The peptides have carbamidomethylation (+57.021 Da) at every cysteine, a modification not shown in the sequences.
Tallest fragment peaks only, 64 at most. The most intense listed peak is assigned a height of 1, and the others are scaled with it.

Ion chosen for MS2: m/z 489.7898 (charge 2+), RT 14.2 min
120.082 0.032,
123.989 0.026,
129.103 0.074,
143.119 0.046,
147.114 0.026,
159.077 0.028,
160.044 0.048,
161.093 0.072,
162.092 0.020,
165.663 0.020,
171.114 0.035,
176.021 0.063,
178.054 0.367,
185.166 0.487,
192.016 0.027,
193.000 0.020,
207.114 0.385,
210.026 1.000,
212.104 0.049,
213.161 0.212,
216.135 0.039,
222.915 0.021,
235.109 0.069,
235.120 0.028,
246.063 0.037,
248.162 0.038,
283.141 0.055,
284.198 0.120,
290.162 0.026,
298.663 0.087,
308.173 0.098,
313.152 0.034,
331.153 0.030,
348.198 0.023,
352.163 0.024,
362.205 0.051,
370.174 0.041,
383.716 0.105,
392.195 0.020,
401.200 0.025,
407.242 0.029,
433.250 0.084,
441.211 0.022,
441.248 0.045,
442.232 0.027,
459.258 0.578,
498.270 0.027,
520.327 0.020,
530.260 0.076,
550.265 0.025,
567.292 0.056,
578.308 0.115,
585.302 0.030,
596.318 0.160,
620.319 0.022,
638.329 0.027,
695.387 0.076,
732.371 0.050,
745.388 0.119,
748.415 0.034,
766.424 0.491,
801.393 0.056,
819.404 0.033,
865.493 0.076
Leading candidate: LVAVHPNTK
Assignment confidence: confident
Modified residues: none
Share of listed intensity explained: 52%
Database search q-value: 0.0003
Protein's organism: Kuenenia stuttgartiensis
Residues whose order the peaks leave open: none
Fragment annotation: y1-H2O = 129.103; internal VA-CO = 143.119; y1 = 147.114; internal VA = 171.114; a2 = 185.166; internal PN = 212.104; b2 = 213.161; internal HP = 235.120; y2 = 248.162; b3 = 284.198; y5++ = 298.663; internal AVH = 308.173; internal PNT = 313.152; y6++ = 348.198; y3 = 362.205; y7++ = 383.716; internal VAVH = 407.242; y8++ = 433.250; y4-H2O = 441.248; y4-NH3 = 442.232; y4 = 459.258; b5 = 520.327; y5-H2O = 578.308; y5 = 596.318; y6 = 695.387; y7-H2O = 748.415; y7 = 766.424; y8 = 865.493

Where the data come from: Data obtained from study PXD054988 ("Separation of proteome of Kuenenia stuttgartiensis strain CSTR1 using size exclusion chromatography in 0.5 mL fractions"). The sample analysed here came from Candidatus Kuenenia stuttgartensis. Sample details: run type: fraction series; strain: CSTR1; material: cell extract; extract: size exclusion fraction F3 (0.5 mL); fraction: F3. Digest: trypsin. Acquisition: HCD on Orbitrap Fusion.